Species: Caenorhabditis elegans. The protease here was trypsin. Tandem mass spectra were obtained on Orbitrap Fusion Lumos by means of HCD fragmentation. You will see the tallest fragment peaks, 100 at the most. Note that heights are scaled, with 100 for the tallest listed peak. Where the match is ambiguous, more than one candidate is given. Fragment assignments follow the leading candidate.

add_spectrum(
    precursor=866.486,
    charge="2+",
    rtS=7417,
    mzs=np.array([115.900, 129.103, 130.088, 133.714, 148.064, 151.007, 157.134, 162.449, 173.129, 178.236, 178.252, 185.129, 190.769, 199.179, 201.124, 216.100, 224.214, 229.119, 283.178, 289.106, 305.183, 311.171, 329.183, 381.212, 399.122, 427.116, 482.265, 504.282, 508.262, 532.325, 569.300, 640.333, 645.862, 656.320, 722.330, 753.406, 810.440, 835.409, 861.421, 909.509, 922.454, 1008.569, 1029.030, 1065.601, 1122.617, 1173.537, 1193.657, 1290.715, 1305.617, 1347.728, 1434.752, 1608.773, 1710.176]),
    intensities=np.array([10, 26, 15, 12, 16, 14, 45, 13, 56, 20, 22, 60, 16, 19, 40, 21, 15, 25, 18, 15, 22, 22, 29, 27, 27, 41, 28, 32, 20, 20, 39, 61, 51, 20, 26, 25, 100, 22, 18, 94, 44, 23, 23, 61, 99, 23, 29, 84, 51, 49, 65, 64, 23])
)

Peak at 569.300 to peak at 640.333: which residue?
Between the peaks lies a gap of 71.033, matching alanine (A), for which the residue mass is 71.037.

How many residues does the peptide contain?
A total of 19 residues.

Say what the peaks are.
381.212 is y(3) +AYK | 482.265 is y(4) +T | 569.300 is y(5) +S | 640.333 is y(6) +A | 753.406 is y(7) +I | 810.440 is y(8) +G | 909.509 is y(9) +V | 1008.569 is y(10) +V | 1065.601 is y(11) +G | 1122.617 is y(12) +G | 1193.657 is y(13) +A | 1290.715 is y(14) +P | 645.862 is y(14)^2 | 1347.728 is y(15) +G | 1434.752 is y(16) +S | 185.129 is b(2) +AI | 129.103 is y(1)-18 | 130.088 is y(1)-17 | 157.134 is a(2) | 173.129 is int. LS-28 | 201.124 is int. LS | 329.183 is int. GIAS

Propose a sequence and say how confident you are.
AILSGPAGGVVGIASTAYK
Reliability: near certain

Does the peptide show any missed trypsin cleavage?
No, none.

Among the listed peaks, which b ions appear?
b2.

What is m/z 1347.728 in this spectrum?
The ion observed at m/z 1347.728 is y(15). It represents the last 15 residues (GPAGGVVGIASTAYK), charge 1+.